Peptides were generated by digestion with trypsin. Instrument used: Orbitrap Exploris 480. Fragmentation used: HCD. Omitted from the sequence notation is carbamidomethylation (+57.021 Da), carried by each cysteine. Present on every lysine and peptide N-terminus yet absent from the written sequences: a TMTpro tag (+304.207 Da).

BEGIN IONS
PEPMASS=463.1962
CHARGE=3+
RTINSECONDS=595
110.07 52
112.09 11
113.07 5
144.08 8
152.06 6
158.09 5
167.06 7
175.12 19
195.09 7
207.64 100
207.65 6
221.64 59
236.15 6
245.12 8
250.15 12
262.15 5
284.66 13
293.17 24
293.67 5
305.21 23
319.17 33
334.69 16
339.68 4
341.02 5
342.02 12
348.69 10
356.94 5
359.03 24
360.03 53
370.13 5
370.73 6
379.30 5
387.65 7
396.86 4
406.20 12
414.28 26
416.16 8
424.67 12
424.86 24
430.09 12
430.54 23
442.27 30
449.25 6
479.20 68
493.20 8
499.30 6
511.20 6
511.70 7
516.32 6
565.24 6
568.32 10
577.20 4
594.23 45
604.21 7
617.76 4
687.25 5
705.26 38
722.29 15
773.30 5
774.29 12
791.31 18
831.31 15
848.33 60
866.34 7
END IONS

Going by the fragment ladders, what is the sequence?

At charge 3+, a precursor m/z of 463.1962 gives a neutral mass of 1386.567 Da.

For the y series, read from the C-terminus and start from water plus a proton (19.018):
y1 175.12: +156.10 = R
y2 262.15: +87.03 = S
y3 319.17: +57.02 = G
y4 479.20: +160.03 = C(+57.02)
y5 594.23: +115.03 = D
y6 722.29: +128.06 = Q
Interval from the last y ion to the full peptide (MH+): 665.28 = residues left unassigned

b ions, from the N-terminus, starting at a proton (1.007):
b1 442.27: +441.26 = H with the terminal +304.21
b2 499.30: +57.03 = G

Across the two ladders, b 499.30 to the complement of y 722.29: 166.99 = S(+79.97)

Result: HGS(+79.97)QDCGSR, 1386.567 Da (calculated).

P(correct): 99%
Identified fragments: {"479.20": "y4", "848.33": "y8-H3PO4", "221.64": "b1 2+", "110.07": "immonium H", "594.23": "y5", "705.26": "y6-NH3", "319.17": "y3", "442.27": "b1", "414.28": "a1", "305.21": "intact tag", "430.54": "precursor-H3PO4 3+", "175.12": "y1", "791.31": "y7-H3PO4", "722.29": "y6", "284.66": "b3-H3PO4 2+", "406.20": "b5-H3PO4 2+", "424.67": "y8-H3PO4 2+", "250.15": "b2 2+", "112.09": "immonium R-NH3", "348.69": "b4-H3PO4 2+", "568.32": "b3-H3PO4", "245.12": "y2-NH3", "499.30": "b2", "158.09": "y1-NH3", "262.15": "y2", "577.20": "y5-NH3"}